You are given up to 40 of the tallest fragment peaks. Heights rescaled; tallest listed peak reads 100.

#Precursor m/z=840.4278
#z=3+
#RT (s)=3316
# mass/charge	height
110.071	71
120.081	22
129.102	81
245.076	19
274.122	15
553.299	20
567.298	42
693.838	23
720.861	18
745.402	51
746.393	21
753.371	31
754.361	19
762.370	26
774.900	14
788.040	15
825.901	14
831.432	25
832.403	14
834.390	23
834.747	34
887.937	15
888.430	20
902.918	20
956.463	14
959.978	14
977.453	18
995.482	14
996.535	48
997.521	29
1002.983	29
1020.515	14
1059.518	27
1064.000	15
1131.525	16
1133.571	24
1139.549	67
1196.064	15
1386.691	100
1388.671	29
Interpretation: KIC[+57.0215]LSISGHHPETWQPSWSIR
Reliability: 0.90
Chemical formula: C113H171N33O31S; Monoisotopic mass: 2518.2539 Da; Share of listed intensity explained: 58%; Bond coverage: 8 of 20; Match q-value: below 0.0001; Observed mass: 2518.262 Da; Order not fixed by the main ion series: C3-L4, S5-I6, S7-H9, P11-T13, W14-Q15, P16-R21
Annotation: y11 at 1386.691, immonium H at 110.071, y19++ at 1139.549, y6 at 745.402, b9 at 996.535, b10++ at 567.298, prec-NH3+++ at 834.747, y12-H2O++ at 753.371, y17++ at 1002.983, y8 at 1059.518, y12++ at 762.370, b10 at 1133.571, y11++ at 693.838, y15++ at 902.918, b15++ at 887.937, internal IC[+57.0215] at 274.122, y20++ at 1196.064, b18-H2O++ at 1064.000

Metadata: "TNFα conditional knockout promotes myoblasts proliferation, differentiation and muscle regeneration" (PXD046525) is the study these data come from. Organism of origin: Mus musculus. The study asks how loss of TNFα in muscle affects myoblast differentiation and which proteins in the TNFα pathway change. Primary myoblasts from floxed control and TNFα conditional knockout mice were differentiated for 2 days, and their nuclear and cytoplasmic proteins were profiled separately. Protein cleavage by trypsin. Setup: Orbitrap Exploris 480, HCD.